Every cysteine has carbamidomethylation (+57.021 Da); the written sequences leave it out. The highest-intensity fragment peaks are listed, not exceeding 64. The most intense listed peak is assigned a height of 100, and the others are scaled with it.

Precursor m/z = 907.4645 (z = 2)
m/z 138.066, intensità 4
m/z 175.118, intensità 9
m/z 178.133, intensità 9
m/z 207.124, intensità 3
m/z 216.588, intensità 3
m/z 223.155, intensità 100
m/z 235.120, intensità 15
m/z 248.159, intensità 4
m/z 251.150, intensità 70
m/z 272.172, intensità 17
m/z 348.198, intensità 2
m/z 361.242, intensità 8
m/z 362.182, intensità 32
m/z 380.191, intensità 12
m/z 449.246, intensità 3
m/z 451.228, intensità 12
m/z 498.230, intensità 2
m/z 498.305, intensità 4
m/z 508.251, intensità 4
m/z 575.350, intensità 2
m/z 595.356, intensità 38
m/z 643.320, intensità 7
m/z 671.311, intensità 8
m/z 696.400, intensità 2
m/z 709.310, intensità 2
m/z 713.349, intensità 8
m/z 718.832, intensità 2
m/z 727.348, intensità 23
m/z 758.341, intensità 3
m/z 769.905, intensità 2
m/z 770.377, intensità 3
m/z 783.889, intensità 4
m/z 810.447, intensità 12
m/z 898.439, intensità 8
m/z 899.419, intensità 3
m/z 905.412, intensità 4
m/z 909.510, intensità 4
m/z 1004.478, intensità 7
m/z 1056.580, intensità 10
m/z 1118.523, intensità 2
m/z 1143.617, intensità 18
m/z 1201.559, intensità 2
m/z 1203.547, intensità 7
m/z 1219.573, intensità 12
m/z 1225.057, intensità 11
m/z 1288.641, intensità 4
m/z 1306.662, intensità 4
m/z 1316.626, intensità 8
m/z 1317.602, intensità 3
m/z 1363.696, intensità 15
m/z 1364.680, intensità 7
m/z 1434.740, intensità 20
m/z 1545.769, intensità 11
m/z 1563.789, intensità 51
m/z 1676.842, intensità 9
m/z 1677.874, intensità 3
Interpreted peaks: [(248.159, "y2"), (361.242, "y3"), (498.305, "y4"), (595.356, "y5"), (696.400, "y6"), (810.447, "y7"), (909.510, "y8"), (1056.580, "y9"), (1143.617, "y10"), (1306.662, "y11"), (1363.696, "y12"), (1434.740, "y13"), (1563.789, "y14"), (1676.842, "y15"), (251.150, "b2"), (380.191, "b3"), (451.228, "b4"), (508.251, "b5"), (671.311, "b6"), (758.341, "b7"), (905.412, "b8"), (1004.478, "b9"), (1118.523, "b10"), (1219.573, "b11"), (1316.626, "b12"), (727.348, "b13++"), (783.889, "b14++"), (1545.769, "y14-H2O"), (362.182, "b3-H2O"), (1201.559, "b11-H2O"), (718.832, "b13-NH3++"), (223.155, "a2"), (643.320, "a6"), (207.124, "int. PH-CO"), (235.120, "int. PH"), (449.246, "int. TPHI")]
Peptide: HIEAGYSFVNTPHITK [almost certain, 99%]
Modifications: none
Elemental formula: C83H124N22O24
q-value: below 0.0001
Neutral mass: 1812.914 Da

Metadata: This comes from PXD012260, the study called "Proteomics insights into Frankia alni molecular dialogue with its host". The sample was obtained from Frankia alni ACN14a. Sample details: strain: ACN14a. The proteins were cleaved with trypsin. Acquisition was done on Q Exactive.